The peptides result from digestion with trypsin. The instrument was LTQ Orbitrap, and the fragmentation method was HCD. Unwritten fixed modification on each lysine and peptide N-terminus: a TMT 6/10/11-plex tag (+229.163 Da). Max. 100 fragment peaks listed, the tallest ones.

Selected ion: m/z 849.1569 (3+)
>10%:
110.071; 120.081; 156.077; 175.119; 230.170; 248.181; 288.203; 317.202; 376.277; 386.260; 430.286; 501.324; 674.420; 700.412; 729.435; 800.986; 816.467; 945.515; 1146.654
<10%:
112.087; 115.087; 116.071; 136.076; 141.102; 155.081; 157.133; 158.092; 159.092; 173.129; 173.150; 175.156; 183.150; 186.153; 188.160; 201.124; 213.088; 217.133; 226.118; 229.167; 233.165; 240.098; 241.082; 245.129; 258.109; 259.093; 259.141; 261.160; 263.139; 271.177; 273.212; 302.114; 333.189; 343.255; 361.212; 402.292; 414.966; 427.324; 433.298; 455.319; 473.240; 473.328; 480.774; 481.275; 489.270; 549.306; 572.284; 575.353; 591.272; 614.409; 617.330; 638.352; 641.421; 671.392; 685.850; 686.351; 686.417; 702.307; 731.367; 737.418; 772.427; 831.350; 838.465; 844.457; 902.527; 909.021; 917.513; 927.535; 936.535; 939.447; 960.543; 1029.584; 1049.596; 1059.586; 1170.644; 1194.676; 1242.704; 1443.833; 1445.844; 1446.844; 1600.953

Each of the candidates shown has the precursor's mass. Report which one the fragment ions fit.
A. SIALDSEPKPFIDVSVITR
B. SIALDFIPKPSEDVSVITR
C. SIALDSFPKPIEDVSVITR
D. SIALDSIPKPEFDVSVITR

SIALDSEPKPFIDVSVITR, candidate A. Match counts for b and y ions: 19 for A, 11 for B, 12 for C and 12 for D.

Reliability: 99%
Matched peaks: y1 (175.119), y5 (575.353), y6 (674.420), y8 (902.527), y9 (1049.596), y10 (1146.654), y12 (1600.953), y12 2+ (800.986), y14 2+ (909.021), b1 (317.202), b2 (430.286), b3 (501.324), b4 (614.409), b5 (729.435), b6 (816.467), b7 (945.515), b9 2+ (700.412), b13 2+ (936.535), b15 2+ (1029.584), y1-NH3 (158.092), y2-NH3 (259.141), y7-NH3 (772.427), a2 (402.292), a3 (473.328), a7 (917.513), internal PFID (473.240), internal SEPK (671.392), Imm-R-NH3 (112.087), Imm-F (120.081), tag ion (230.170)